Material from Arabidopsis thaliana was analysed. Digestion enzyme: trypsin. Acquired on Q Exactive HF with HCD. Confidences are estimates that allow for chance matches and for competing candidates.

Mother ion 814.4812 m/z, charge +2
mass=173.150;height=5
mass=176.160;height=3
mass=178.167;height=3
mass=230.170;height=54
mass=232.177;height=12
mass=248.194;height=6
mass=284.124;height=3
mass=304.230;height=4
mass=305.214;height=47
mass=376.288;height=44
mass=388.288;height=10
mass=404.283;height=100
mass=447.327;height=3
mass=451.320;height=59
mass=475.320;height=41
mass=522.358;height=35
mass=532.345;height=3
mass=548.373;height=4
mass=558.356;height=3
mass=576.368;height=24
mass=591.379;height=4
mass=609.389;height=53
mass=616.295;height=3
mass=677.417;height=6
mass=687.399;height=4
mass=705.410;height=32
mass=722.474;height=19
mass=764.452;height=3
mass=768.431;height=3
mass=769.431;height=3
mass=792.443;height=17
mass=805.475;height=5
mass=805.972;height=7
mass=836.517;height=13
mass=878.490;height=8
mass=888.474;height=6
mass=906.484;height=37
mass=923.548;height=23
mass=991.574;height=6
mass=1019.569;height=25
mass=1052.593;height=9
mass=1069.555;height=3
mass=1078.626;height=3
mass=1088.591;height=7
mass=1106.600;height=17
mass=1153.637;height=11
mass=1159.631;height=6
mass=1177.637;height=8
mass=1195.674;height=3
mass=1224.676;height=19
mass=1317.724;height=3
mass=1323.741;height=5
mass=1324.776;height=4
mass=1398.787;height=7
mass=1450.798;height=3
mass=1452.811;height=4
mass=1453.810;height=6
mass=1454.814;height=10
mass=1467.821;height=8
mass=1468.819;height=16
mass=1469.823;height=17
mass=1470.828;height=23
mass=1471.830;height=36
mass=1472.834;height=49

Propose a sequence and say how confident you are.
1) [TMTpro]-VATESNLSAK[TMTpro] 99%

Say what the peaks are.
tag ion = 305.214 | a1 = 376.288 | b1 = 404.283 | a2 = 447.327 | y1 = 451.320 | b2 = 475.320 | y2 = 522.358 | a3 = 548.373 | b3-H2O = 558.356 | b3 = 576.368 | y3-H2O = 591.379 | y3 = 609.389 | a4 = 677.417 | b4-H2O = 687.399 | b4 = 705.410 | y4 = 722.474 | a5 = 764.452 | b5 = 792.443 | prec-H2O(2+) = 805.475 | prec-NH3(2+) = 805.972 | y5 = 836.517 | a6 = 878.490 | b6-H2O = 888.474 | b6 = 906.484 | y6 = 923.548 | a7 = 991.574 | b7 = 1019.569 | y7 = 1052.593 | b8-H2O = 1088.591 | b8 = 1106.600 | y8 = 1153.637 | b9-H2O = 1159.631 | b9 = 1177.637 | y9 = 1224.676

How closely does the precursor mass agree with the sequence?
From the calculated m/z, 814.4792, an error of +2.5 ppm follows.

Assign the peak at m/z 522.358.
What appears at m/z 522.358 is y2, namely the last 2 residues (AK), charge 1+.

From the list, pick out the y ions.
y1, y2, y3, y4, y5, y6, y7, y8 and y9.